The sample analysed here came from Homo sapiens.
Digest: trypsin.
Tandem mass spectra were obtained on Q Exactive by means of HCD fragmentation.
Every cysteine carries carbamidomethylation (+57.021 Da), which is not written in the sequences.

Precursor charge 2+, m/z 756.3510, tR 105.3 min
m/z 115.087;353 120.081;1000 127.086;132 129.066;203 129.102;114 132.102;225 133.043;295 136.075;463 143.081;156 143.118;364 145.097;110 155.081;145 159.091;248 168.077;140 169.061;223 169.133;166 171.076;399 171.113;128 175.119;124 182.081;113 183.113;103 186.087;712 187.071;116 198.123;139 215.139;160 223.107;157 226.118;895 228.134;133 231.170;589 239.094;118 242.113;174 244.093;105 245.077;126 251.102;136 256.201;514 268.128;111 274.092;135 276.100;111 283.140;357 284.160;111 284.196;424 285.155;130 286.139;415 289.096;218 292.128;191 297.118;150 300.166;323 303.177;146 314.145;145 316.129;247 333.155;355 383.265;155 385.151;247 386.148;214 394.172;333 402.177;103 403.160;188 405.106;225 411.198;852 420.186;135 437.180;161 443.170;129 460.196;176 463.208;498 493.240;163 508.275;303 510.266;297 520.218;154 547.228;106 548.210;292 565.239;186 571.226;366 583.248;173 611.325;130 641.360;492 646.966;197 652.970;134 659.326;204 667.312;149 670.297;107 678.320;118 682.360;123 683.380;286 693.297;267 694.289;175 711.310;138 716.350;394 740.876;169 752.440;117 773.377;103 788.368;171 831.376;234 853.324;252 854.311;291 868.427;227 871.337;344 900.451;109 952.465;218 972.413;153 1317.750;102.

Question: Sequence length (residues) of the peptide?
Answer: The peptide has 13 residues.

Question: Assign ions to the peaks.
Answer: y1 (132.102); y2 (231.170); y6 (641.360); b2 (186.087); b3 (333.155); b4 (420.186); b5 (583.248); b6 (711.310); b7 (871.337); b2-H2O (168.077); b2-NH3 (169.061); b3-NH3 (316.129); b4-H2O (402.177); b4-NH3 (403.160); b5-H2O (565.239); b6-H2O (693.297); b7-H2O (853.324); b7-NH3 (854.311); internal PQG (283.140); internal GQV (285.155); internal GFS (292.128); internal QGQ (314.145); internal QCP (386.148); internal PQGQ (411.198); internal CPQG (443.170); internal PQGQV (510.266); immonium F (120.081); immonium C(cam) (133.043); immonium Y (136.075)

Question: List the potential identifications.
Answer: QGFSYQCPQGQVI
Est. probability: 99%

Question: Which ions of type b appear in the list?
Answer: b2, b3, b4, b5, b6 and b7.

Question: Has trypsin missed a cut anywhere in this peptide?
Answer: None present.

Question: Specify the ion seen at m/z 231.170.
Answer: The peak at m/z 231.170 is assigned to y2, which represents the last 2 residues (VI), charge 1+.